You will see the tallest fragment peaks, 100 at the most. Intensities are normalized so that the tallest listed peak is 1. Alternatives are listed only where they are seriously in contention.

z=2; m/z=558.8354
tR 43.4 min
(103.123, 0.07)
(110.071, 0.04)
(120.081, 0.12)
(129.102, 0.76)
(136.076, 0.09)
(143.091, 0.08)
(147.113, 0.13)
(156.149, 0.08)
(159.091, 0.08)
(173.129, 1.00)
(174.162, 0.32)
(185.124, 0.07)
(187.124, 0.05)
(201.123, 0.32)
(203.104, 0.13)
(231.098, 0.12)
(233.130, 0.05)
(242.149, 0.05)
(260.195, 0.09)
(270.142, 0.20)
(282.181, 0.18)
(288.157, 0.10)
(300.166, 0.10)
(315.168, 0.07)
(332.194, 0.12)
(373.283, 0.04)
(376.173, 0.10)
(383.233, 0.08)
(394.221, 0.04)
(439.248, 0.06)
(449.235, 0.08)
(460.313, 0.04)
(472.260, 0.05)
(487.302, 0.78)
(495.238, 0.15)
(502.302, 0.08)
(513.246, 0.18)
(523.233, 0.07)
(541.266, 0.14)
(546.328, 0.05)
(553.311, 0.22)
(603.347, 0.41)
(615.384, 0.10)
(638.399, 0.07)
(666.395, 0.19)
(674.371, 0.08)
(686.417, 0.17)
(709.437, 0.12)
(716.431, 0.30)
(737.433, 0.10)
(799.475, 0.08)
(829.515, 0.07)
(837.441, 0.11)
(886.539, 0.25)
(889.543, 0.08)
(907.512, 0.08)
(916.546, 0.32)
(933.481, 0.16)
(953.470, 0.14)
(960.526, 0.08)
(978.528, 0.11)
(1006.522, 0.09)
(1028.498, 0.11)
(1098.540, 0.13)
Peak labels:
ion	m/z
y1	147.113
y3	332.194
y5	546.328
y6	603.347
y7	716.431
y8	829.515
y9	916.546
b2	201.123
b3	288.157
y1-18	129.102
y3-17	315.168
b3-18	270.142
b4-18	383.233
a2	173.129
Putative peptide: SISLLGTIQGK
ID confidence: 0.99
Mods: none
Monoisotopic mass: 1115.6550 Da
Error: +1.1 ppm
Share of listed intensity explained: 40%
Neutral mass: 1115.656 Da
Order not shown by the fragments: S1-I2, T7-I8, Q9-G10
Further peaks fit a co-eluting peptide: TESLALVIDR (2+, m/z 558.81): b2 231.098, y4 502.302, y5 615.384, y6 686.417, y8 886.539

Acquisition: The digest was prepared with trypsin.